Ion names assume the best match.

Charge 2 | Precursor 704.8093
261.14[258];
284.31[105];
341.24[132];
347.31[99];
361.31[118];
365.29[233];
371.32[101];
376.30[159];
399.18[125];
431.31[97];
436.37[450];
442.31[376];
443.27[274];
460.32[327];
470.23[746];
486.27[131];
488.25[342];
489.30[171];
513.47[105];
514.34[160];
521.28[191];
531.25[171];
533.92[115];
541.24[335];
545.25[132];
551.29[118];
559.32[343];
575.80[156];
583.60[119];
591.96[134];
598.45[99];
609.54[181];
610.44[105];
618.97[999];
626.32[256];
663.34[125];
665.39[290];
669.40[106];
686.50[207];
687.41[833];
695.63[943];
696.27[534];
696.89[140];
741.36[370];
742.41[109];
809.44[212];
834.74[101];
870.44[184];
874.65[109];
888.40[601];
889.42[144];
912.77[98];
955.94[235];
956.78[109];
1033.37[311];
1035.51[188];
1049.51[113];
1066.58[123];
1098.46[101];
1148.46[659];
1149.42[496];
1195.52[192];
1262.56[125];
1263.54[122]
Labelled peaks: 261.14 [y2 +NK], 376.30 [y3 +D], 626.32 [y5 +HL], 741.36 [y6 +D], 371.32 [y6++], 888.40 [y7 +F], 1035.51 [y8 +F], 618.97 [y10++ +SN], 521.28 [b5], 1033.37 [b9], 1148.46 [b10 +D], 1262.56 [b11 +N], 870.44 [y7-H2O], 695.63 [prec-H2O++], 742.41 [y6 isotope], 889.42 [y7 isotope], 1263.54 [b11 isotope]
Sequence: GDSNFFDHLDNK [almost certain]
Molecular formula: C61H85N17O22
Monoisotopic mass: 1407.6055 Da
Bonds covered: 8 of 11
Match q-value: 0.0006
Observed mass: 1407.604 Da
Order not shown by the fragments: G1-D2, S3-N4, H8-L9

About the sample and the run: The study covers Bathymodiolus thermophilus and Bathymodiolus azoricus. The enzyme used for digestion was trypsin. Expect fragment mass errors of up to 0.5 m/z.